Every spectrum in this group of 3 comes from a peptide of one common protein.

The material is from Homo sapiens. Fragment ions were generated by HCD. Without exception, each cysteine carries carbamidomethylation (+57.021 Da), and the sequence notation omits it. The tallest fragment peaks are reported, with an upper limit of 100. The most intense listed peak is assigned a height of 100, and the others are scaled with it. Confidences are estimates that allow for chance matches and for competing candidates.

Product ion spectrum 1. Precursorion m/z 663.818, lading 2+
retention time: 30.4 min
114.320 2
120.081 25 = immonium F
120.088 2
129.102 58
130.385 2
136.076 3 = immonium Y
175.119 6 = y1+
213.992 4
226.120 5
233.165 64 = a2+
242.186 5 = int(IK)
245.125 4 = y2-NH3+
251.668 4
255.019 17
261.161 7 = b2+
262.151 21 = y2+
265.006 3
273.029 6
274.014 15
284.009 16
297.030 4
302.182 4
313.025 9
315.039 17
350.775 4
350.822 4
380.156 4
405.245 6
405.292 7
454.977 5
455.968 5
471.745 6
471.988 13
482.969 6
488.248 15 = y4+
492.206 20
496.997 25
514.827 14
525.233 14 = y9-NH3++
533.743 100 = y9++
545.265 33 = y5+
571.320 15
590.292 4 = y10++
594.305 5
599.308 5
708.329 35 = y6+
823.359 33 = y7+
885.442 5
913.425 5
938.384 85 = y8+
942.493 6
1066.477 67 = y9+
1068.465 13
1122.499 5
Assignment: FIKDDYGPESR
Probability: 0.99

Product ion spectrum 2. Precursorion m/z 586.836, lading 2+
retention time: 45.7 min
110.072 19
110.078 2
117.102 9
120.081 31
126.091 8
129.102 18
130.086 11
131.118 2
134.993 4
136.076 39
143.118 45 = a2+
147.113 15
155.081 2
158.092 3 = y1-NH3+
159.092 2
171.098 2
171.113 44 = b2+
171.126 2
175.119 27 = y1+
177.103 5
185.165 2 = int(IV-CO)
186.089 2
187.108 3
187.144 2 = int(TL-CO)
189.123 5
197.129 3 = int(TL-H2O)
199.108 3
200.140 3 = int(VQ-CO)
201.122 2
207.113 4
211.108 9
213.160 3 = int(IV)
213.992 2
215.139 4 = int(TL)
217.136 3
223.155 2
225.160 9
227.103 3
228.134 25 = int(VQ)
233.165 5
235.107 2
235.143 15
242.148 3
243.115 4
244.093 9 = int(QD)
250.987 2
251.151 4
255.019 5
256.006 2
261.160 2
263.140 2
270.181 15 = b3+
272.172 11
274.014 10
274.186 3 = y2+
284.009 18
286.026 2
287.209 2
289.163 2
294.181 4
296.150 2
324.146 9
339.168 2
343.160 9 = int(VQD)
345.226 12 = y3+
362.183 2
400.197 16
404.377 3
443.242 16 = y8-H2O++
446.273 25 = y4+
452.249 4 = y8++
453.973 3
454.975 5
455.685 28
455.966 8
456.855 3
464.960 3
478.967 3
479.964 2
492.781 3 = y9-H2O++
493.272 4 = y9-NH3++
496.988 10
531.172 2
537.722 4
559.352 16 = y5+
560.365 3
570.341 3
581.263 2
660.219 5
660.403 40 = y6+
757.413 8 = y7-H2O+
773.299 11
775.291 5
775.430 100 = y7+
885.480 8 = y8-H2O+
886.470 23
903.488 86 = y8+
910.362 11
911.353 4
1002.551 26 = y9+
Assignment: GIVQDTLTAVR
Probability: 0.99

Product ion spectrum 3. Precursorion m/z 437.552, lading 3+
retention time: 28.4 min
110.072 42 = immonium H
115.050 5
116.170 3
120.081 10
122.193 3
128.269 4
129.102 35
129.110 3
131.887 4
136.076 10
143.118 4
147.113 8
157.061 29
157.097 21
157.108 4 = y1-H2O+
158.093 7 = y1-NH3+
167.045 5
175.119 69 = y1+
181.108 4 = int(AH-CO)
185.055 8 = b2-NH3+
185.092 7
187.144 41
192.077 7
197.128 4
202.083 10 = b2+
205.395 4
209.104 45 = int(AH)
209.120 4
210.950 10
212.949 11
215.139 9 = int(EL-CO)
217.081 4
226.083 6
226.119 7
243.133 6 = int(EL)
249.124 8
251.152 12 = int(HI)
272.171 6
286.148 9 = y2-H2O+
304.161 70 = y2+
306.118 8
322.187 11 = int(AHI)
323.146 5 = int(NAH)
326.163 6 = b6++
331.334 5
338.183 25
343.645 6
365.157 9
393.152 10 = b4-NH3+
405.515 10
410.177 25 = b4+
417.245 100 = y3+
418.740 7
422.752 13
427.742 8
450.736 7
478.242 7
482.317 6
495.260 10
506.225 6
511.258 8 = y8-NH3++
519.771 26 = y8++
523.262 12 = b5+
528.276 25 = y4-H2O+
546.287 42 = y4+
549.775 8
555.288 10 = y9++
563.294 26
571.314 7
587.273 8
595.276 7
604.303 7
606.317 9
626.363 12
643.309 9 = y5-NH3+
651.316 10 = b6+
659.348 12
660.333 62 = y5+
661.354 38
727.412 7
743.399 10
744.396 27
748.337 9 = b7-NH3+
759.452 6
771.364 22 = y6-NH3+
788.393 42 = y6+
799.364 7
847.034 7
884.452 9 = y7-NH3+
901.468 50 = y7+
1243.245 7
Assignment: SNAHIQNELER
Probability: 0.99

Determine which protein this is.
DNA-directed RNA polymerase II subunit RPB1 (POLR2A, P24928).